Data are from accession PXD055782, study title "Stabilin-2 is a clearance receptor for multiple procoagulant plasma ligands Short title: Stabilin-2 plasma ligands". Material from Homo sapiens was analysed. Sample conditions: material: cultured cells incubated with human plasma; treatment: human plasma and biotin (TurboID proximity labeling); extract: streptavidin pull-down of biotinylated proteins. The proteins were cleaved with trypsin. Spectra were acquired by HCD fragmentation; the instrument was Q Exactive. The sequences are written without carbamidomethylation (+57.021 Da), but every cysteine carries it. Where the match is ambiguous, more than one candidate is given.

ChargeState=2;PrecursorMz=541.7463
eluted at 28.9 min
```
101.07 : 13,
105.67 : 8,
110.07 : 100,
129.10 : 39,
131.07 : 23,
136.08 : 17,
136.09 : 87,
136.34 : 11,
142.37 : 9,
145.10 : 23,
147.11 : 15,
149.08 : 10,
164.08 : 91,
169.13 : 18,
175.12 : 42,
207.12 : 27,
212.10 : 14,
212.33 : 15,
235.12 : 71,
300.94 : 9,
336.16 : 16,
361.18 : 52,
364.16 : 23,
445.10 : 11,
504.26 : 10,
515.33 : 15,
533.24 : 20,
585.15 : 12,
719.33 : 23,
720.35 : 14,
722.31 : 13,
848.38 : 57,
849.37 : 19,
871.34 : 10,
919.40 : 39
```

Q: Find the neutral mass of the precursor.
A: Subtract 1.00728 from the m/z and multiply the result by 2: 1081.478 Da.

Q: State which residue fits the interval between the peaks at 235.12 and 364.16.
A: Gap 129.04: glutamate (E), residue mass 129.04.

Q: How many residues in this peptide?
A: 10 residues in total.

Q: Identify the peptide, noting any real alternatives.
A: (+26)-HAESVGDGER 85%

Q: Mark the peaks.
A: {"110.07": "H immonium", "136.09": "a1", "164.08": "b1", "175.12": "y1", "207.12": "a2", "235.12": "b2", "336.16": "a3", "361.18": "y3", "364.16": "b3", "533.24": "y5", "719.33": "y7", "722.31": "b7", "848.38": "y8", "919.40": "y9"}

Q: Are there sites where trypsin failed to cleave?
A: None were missed.

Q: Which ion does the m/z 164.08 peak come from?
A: m/z 164.08, ion b1, the first residue (H), charge 1+.

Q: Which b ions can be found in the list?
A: b1, b2, b3 and b7.